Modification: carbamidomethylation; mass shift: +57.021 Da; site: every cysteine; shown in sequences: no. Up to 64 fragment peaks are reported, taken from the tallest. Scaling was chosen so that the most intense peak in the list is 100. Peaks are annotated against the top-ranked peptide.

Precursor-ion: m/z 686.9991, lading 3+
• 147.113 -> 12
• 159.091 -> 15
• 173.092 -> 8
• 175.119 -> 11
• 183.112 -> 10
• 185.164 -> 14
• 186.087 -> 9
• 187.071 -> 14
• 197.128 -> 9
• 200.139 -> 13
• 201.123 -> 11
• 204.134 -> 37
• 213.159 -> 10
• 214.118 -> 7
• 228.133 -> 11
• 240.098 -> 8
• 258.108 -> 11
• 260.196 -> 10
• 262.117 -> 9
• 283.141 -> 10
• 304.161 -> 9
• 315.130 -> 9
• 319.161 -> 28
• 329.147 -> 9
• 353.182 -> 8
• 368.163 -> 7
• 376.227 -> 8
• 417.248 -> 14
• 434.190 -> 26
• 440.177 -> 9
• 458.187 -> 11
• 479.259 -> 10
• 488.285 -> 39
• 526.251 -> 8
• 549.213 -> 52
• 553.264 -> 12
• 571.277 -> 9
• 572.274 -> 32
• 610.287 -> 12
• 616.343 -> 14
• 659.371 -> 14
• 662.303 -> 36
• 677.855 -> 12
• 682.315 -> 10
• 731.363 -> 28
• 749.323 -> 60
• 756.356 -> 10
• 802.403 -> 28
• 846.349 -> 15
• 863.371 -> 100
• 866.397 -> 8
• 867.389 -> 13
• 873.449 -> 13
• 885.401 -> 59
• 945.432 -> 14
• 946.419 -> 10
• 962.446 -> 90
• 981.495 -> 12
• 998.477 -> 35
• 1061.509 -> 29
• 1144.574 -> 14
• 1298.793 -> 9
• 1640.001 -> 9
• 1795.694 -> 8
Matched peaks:
  147.113 y1
  204.134 y2
  319.161 y3
  434.190 y4
  549.213 y5
  662.303 y6
  749.323 y7
  863.371 y8
  962.446 y9
  1061.509 y10
  458.187 b4
  571.277 b5
  756.356 b8
  885.401 b9
  998.477 b10
  846.349 y8-NH3
  440.177 b4-H2O
  553.264 b5-H2O
  610.287 b6-H2O
  867.389 b9-H2O
  173.092 a2
  183.112 int SI-H2O
  185.164 int IV-CO
  186.087 int GAG
  187.071 int GE
  201.123 int SI
  213.159 int IV
  214.118 int VN
  240.098 int EQ-H2O
  258.108 int EQ
  315.130 int GAGE
  329.147 int AEQ
Leading candidate: EAEQLGAGEIVVNSIDDDGK
Assignment confidence: high
Next best: -
Molecular formula: C85H139N23O36; Monoisotopic mass: 2057.9753 Da; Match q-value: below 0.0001; Organism: Bdellovibrio bacteriovorus; Order not fixed by the main ion series: E1-Q4, G6-G8

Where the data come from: Experimental condition: organism: Bdellovibrio bacteriovorus; material: cells; extract: whole cell extract; method: Q Exactive, HCD, 120 min gradient. Digestion was done with trypsin. Precursor fragmentation: HCD.